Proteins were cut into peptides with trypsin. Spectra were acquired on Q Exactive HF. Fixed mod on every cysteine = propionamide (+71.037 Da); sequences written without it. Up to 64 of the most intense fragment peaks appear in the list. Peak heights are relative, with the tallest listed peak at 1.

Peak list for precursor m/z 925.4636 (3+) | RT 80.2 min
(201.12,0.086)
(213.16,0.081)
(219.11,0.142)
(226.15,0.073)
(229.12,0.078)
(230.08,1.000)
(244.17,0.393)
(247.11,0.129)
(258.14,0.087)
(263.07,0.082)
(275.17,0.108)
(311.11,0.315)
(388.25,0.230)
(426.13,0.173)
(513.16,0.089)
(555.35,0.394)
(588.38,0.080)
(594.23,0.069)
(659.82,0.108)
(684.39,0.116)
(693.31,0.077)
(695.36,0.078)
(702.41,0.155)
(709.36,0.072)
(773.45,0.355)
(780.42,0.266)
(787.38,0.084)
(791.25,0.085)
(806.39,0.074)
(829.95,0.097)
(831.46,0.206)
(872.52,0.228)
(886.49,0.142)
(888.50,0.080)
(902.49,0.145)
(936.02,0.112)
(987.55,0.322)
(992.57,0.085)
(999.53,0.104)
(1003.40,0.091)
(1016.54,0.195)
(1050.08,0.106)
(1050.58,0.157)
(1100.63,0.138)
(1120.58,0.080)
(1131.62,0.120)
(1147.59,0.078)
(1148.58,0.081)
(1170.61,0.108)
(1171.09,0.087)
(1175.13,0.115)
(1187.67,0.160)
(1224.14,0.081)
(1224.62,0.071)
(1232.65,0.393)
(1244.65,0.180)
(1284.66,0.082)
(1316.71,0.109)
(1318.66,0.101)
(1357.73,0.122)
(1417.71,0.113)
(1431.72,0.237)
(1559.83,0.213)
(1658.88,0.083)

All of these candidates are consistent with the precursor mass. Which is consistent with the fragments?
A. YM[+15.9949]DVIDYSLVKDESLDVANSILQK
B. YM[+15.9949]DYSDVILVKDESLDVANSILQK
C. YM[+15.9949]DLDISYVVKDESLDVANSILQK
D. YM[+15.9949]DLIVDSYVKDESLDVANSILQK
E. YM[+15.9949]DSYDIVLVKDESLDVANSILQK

YM[+15.9949]DSYDIVLVKDESLDVANSILQK, candidate E.

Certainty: near certain, 99%
Ion assignments: y22++ 1232.65; y7+ 773.45; y9+ 987.55; b2+ 311.11; y14++ 780.42; y13+ 1431.72; y3+ 388.25; y8+ 872.52; y14+ 1559.83; b3+ 426.13; y11+ 1187.67; y19++ isotope 1050.58; y6+ 702.41; y16++ 886.49; y10+ 1100.63; b2-CH4SO+ 247.11; y20++ 1131.62; y21++ 1175.13; y17++ 936.02; y12+ 1316.71; y2+ 275.17; y19++ 1050.08; y15++ 829.95; b8+ 1003.40; b4+ 513.16; y2-NH3+ 258.14; internal SL 201.12; b6+ 791.25; y18++ 992.57; y15+ 1658.88; internal M[+15.9949]D 263.07; internal IV 213.16; y22-NH3++ 1224.14; internal DI 229.12